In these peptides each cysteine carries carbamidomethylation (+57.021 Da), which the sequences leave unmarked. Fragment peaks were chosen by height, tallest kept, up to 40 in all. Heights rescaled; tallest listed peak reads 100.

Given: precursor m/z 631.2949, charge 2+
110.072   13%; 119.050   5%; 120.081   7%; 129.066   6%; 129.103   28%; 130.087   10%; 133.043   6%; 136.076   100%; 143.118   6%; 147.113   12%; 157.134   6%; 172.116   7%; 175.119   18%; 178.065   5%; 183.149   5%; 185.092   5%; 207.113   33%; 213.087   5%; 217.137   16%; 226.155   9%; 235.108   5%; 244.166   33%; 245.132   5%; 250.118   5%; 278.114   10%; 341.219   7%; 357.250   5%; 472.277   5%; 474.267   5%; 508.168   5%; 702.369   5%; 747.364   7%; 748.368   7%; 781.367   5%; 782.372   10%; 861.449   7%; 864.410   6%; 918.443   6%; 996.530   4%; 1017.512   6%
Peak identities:
mz,ion
129.103,y1-H2O
130.087,y1-NH3
136.076,imm Y
147.113,y1
207.113,a2
226.155,y2-H2O
235.108,b2
244.166,y2
250.118,internal YN-CO
278.114,internal YN
357.250,y3
472.277,y4
508.168,internal NYDD
864.410,y7
Sequence: AYYNYDDLPK
Certainty: near certain
Modifications: none
Calculated monoisotopic mass: 1260.5663 Da
Error: +7.1 ppm
Backbone bonds with an ion: 6 of 9
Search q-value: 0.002
Measured neutral mass: 1260.575 Da
Cleavage: one end was not made by the enzyme
Residues whose order the peaks leave open: A1-Y2, N4-D6

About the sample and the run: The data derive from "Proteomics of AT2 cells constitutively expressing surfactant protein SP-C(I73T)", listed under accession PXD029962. Taxonomy: Mus musculus. Proteomic comparison of isolated lung alveolar type 2 cells from postnatal day 21 mice. Mice carry the surfactant protein C I73T knock-in mutation, with or without AT2-specific Emc3 deletion, and are compared with controls. The aim is to see how Emc3 loss changes the proteome altered by the mutation. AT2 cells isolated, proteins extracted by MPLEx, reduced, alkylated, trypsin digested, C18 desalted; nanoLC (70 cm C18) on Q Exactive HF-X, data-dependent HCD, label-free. Conditions of this sample: strain: C57BL/6J; material: isolated lung alveolar type 2 cells; genotype: Sftpc I73T knock-in (I73T/CreERT). Digestion enzyme: trypsin. Fragmentation | HCD.